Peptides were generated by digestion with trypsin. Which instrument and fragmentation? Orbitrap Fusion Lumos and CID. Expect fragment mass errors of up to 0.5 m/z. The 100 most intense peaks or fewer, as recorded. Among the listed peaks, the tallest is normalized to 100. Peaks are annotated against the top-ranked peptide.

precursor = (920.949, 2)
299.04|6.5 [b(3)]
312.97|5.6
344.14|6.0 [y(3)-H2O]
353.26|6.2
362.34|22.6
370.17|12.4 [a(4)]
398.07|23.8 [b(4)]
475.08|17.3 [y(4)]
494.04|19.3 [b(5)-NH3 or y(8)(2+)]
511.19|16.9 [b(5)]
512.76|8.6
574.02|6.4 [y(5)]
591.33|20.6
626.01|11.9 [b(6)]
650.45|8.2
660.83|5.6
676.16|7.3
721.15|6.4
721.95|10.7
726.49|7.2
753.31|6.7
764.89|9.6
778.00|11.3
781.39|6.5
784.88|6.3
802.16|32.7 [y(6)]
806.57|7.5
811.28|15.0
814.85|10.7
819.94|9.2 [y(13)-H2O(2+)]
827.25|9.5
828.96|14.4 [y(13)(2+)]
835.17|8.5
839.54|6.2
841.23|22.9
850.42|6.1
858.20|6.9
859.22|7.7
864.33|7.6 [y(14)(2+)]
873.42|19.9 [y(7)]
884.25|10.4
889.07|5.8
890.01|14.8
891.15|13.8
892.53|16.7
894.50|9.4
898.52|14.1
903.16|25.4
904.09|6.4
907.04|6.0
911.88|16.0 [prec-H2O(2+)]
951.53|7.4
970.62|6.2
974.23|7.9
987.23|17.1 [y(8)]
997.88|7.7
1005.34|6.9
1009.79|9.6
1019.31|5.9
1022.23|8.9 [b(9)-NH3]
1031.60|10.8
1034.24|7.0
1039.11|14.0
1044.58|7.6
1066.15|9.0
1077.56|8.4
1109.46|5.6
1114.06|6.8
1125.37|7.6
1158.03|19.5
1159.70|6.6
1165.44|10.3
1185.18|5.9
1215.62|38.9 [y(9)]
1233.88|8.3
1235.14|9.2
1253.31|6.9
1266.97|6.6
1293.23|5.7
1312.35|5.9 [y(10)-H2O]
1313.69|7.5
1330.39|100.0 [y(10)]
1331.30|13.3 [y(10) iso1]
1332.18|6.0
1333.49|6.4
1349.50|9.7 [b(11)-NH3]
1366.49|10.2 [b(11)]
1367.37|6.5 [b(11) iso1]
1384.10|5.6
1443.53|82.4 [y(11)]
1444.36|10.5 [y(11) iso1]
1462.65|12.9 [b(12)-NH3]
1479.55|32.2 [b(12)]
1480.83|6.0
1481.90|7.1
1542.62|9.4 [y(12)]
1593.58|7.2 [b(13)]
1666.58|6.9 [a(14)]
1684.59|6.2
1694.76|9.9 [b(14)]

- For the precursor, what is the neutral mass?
  1839.883 Da, calculated as (m/z − 1.00728) × 2.

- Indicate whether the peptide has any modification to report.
  Yes. To report: N-ethylmaleimide on C7 and N-ethylmaleimide on C10.

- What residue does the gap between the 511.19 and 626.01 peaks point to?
  Between the peaks lies a gap of 114.82, matching aspartate (D), for which the residue mass is 115.03.

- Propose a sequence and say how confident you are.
  LANVIDC[+125.0477]NAC[+125.0477]VINTK
Probability correct: 99%

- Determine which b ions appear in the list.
  b3, b4, b5, b6, b11, b12, b13 and b14.

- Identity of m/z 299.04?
  m/z 299.04: b(3), the first 3 residues (LAN), charge 1+.